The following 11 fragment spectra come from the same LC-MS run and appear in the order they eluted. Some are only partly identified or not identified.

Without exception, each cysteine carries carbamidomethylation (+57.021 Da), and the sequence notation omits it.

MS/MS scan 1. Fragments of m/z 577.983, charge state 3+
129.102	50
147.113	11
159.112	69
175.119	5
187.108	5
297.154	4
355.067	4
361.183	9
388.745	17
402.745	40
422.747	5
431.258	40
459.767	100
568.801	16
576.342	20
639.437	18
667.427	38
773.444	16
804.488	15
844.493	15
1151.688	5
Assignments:
y3(2+) 159.11
y1-H2O 129.10
y11(2+) 576.34
y8 844.49
y1 147.11
y11 1151.69
b2 187.11
y8(2+) 422.75
b3-H2O 297.15
Peptide matches:
1) SVQEHPPLPSKNTVAK	highly likely, 90%

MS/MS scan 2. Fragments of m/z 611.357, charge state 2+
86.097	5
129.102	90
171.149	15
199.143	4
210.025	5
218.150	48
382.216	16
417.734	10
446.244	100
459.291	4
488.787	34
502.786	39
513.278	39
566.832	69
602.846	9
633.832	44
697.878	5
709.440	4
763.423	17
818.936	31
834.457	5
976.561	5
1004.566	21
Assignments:
b8(2+) 446.24
b10(2+) 566.83
y2 218.15
b9(2+) 502.79
b4 513.28
b9 1004.57
b6 763.42
b6(2+) 382.22
b7(2+) 417.73
precursor-NH3(2+) 602.85
L/I immonium 86.10
b7 834.46
y7 709.44
y5 459.29
Peptide matches:
1) RLQDLHAGLKA	almost certain, 99%

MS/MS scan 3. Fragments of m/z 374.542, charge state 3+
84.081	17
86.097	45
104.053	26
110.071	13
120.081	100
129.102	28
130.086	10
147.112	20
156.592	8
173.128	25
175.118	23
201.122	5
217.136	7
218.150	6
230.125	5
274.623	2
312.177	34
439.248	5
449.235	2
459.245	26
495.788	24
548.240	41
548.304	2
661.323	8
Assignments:
F immonium 120.08
L/I immonium 86.10
y1-H2O 129.10
M immonium 104.05
y8(2+) 495.79
y1 147.11
K-NH3 immonium 84.08
y1-NH3 130.09
a2 217.14
y2 218.15
y7(2+) 439.25
b3(2+) 201.12
b4 548.30
Peptide matches:
1) MIRFEQVAK	highly likely, 95%

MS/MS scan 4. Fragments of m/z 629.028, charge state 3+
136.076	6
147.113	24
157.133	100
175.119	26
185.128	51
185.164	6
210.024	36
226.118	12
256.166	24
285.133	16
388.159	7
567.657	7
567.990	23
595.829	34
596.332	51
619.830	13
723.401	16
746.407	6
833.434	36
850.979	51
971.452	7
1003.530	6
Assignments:
a2 157.13
b2 185.13
y16(2+) 850.98
y7 833.43
y1 175.12
b3 256.17
y13(2+) 723.40
y16(3+) 567.66
y9 1003.53
y6 746.41
Peptide matches:
1) AIAAIKDKAGLSSEELIR	highly likely, 90%

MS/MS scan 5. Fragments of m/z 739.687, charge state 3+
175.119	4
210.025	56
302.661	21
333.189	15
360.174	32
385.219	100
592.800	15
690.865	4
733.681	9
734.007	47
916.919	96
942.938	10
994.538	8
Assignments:
b3 385.22
y16(2+) 916.92
precursor-NH3(3+) 734.01
y6(2+) 360.17
y5(2+) 302.66
y3 333.19
b16(2+) 942.94
precursor-H2O(3+) 733.68
y1 175.12
Peptide matches:
1) RLDPAHFCSVISDDRDASR	highly likely, 90%

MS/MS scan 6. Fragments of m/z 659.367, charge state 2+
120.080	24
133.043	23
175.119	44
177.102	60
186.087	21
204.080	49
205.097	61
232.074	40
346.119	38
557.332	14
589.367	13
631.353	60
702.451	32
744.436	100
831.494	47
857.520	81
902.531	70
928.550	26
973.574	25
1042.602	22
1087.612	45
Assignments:
y6 744.44
y7 857.52
b2 205.10
y5 631.35
a2 177.10
y1 175.12
y8 928.55
F immonium 120.08
y9 1042.60
int AN 186.09
Peptide matches:
1) GFANALIEQAKR	almost certain, 99%
Likely interfering peptide: CANAAELTVLTR (2+), giving b2 232.07, b3 346.12, y5 589.37, y6 702.45, y7 831.49, y8 902.53, y9 973.57, y10 1087.61

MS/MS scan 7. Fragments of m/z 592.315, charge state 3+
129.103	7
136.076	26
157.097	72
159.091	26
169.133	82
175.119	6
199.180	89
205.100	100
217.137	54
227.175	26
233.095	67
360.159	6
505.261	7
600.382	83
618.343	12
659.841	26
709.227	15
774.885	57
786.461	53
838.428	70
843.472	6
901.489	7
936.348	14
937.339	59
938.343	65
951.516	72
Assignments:
a2 199.18
y5 600.38
y14(2+) 774.89
y6 786.46
y12(2+) 659.84
b2 227.18
W immonium 159.09
y1-H2O 129.10
y7 901.49
Peptide matches:
1) ILTEGSTTADWPLSRK	highly likely, 90%

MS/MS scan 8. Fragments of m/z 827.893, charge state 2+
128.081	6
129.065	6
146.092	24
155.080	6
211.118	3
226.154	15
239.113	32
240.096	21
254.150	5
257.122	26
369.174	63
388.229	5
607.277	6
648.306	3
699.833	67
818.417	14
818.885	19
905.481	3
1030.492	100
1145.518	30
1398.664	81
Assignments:
y10 1030.49
y14 1398.66
y14(2+) 699.83
int PGVD 369.17
b2-H2O 239.11
y11 1145.52
b2 257.12
b2-NH3 240.10
precursor-H2O(2+) 818.89
y8 818.42
int PG 155.08
b6-H2O 607.28
y4 388.23
int PGV 254.15
y6 648.31
Peptide matches:
1) QQPGVDPDAVMEGVGR	highly likely, 90%

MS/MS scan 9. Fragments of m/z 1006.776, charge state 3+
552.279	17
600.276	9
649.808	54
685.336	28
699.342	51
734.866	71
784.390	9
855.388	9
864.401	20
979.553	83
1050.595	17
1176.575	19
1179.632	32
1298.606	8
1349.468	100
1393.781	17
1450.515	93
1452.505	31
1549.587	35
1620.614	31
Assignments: none
Peptide matches: no reliable match

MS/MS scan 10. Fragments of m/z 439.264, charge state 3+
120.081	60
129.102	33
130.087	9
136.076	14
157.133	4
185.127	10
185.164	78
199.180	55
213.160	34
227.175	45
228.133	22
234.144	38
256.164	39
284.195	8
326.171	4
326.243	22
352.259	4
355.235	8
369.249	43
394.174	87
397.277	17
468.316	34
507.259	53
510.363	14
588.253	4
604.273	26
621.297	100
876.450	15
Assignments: none
Peptide matches: none found

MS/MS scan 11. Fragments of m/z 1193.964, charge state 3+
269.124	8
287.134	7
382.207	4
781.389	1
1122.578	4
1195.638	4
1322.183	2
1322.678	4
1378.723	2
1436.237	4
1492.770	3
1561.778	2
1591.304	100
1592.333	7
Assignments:
b3-H2O 269.12
b3 287.13
y26(2+) 1436.24
b4-H2O 382.21
y10 1195.64
y24(2+) 13C 1322.68
y20(2+) 1122.58
y27(2+) 1492.77
y25(2+) 1378.72
y14 1561.78
y24(2+) 1322.18
y6 781.39
Peptide matches:
1) GQTLPVIDLSQAIGMRPLQPGPDSTIIVTEYNR	highly likely, 90%

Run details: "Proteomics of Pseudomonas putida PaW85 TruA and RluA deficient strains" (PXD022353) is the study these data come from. Taxon: Pseudomonas putida KT2440. Cells grown in M9 glucose + casamino acids to mid-log (OD580 ~1.0); whole-cell proteome trypsin digested; label-free LC-MS/MS on Agilent 1200 nanoLC with LTQ Orbitrap XL; MaxQuant/Perseus quantification. Experimental condition: strain: PaW85 (KT2440 isogenic); material: whole cells; genotype: wild type; medium: M9 glucose + casamino acids; time: mid-log phase. Peptides were produced with trypsin as the protease. Measurements were performed with LTQ Orbitrap XL as the instrument.